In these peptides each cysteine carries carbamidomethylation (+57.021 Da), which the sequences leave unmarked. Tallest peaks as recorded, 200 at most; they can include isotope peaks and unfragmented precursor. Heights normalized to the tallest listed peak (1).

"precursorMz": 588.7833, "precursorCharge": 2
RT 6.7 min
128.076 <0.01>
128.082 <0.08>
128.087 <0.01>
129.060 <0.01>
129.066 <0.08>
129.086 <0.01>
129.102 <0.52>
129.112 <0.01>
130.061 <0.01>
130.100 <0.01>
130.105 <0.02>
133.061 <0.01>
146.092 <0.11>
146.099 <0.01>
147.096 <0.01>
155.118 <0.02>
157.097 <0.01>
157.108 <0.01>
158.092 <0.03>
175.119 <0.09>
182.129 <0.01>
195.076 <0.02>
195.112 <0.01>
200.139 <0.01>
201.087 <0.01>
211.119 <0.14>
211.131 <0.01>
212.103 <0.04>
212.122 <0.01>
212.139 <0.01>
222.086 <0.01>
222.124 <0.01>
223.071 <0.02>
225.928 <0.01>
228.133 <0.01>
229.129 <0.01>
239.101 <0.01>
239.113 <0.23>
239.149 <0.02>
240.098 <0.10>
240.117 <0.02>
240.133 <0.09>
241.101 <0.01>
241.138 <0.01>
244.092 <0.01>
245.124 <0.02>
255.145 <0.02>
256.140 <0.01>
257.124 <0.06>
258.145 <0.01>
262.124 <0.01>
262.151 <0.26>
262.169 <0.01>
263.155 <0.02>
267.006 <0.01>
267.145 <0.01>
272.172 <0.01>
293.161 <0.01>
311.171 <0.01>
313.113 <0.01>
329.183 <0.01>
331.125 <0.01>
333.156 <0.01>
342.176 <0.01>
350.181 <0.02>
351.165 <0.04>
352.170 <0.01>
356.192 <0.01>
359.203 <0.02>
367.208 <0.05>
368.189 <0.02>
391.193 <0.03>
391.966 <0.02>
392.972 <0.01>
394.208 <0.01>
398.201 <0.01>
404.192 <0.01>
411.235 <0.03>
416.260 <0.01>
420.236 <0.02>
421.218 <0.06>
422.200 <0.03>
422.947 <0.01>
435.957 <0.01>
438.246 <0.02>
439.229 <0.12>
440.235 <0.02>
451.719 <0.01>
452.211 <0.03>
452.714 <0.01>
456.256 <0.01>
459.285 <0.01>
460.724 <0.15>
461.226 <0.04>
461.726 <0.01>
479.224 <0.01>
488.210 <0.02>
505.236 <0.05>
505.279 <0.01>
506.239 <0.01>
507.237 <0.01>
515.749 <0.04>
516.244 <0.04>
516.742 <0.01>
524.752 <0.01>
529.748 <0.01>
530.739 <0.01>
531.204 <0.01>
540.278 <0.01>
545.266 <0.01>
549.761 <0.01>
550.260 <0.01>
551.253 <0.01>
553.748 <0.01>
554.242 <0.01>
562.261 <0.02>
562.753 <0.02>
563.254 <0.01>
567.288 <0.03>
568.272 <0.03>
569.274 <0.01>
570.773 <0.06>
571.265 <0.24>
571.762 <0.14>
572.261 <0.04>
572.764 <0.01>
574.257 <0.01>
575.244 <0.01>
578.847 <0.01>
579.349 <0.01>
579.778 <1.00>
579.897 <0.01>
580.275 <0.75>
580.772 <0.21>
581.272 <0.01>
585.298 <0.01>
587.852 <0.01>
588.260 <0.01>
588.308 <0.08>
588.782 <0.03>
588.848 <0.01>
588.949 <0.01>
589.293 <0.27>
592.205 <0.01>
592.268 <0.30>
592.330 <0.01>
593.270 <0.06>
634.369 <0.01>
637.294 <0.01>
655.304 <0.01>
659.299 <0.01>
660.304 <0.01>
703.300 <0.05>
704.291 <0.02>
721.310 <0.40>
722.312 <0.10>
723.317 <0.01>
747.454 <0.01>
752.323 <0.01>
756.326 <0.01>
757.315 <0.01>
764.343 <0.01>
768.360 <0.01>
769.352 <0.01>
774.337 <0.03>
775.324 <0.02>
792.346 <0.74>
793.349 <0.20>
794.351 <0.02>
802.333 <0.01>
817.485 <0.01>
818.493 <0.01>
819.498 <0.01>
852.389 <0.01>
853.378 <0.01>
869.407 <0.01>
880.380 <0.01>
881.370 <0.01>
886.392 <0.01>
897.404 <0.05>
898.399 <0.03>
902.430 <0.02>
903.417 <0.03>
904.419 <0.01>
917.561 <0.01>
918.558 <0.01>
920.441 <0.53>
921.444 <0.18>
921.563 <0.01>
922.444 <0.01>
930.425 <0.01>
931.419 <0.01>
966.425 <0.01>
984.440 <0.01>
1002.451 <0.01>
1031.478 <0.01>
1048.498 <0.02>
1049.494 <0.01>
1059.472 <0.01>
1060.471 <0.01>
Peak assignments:
129.112 → R immonium
157.108 → y(1)-18
158.092 → y(1)-17
175.119 → y(1)
200.139 → internal KA
201.087 → internal AE
229.129 → a(2)
239.113 → b(2)-18
240.098 → b(2)-17
240.117 → b(2)-18 M+1
241.101 → b(2)-17 M+1
244.092 → internal NE
245.124 → y(2)-17
257.124 → b(2)
262.151 → y(2)
263.155 → y(2) M+1
311.171 → internal KAE-18
313.113 → internal ESN-18
329.183 → internal KAE
331.125 → internal ESN
367.208 → b(3)-18
368.189 → b(3)-17
391.193 → y(3)
438.246 → b(4)-18
439.229 → b(4)-17
440.235 → b(4)-17 M+1
451.719 → y(8)-18^2
452.211 → y(8)-17^2
452.714 → y(8)-17^2 M+1
456.256 → b(4)
460.724 → y(8)^2
461.226 → y(8)^2 M+1
461.726 → y(8)^2 M+2
488.210 → y(4)-17
505.236 → y(4)
506.239 → y(4) M+1
507.237 → y(4) M+2
515.749 → y(9)-18^2
524.752 → y(9)^2
567.288 → b(5)-18
568.272 → b(5)-17
569.274 → b(5)-17 M+1
574.257 → y(5)-18
575.244 → y(5)-17
579.778 → precursor-18^2
580.275 → precursor-18^2 M+1
580.772 → precursor-18^2 M+2
581.272 → precursor-18^2 M+3
585.298 → b(5)
588.782 → precursor^2
592.268 → y(5)
593.270 → y(5) M+1
655.304 → b(6)-17
703.300 → y(6)-18
721.310 → y(6)
722.312 → y(6) M+1
723.317 → y(6) M+2
768.360 → b(7)-18
769.352 → b(7)-17
774.337 → y(7)-18
775.324 → y(7)-17
792.346 → y(7)
793.349 → y(7) M+1
794.351 → y(7) M+2
897.404 → b(8)-18
898.399 → b(8)-18 M+1
902.430 → y(8)-18
903.417 → y(8)-17
904.419 → y(8)-17 M+1
920.441 → y(8)
921.444 → y(8) M+1
922.444 → y(8) M+2
984.440 → b(9)-18
1002.451 → b(9)
1031.478 → y(9)-17
1048.498 → y(9)
1049.494 → y(9) M+1
Best candidate: QQKAESNESR (almost certain)
PTMs: none; Elemental formula: C45H77N17O20; Calculated mass: 1175.5531 Da; Precursor error: -0.9 ppm; Backbone bonds with an ion: 9 of 9; From protein: Synaptosomal-associated protein (Q8T3S4); Precursor neutral mass: 1175.552 Da; Order taken from the database: none

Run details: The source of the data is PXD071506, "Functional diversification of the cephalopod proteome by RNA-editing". The study covers Homo sapiens and Doryteuthis pealeii. The digestion used trypsin. How were the spectra acquired? On Orbitrap Exploris 480, using HCD.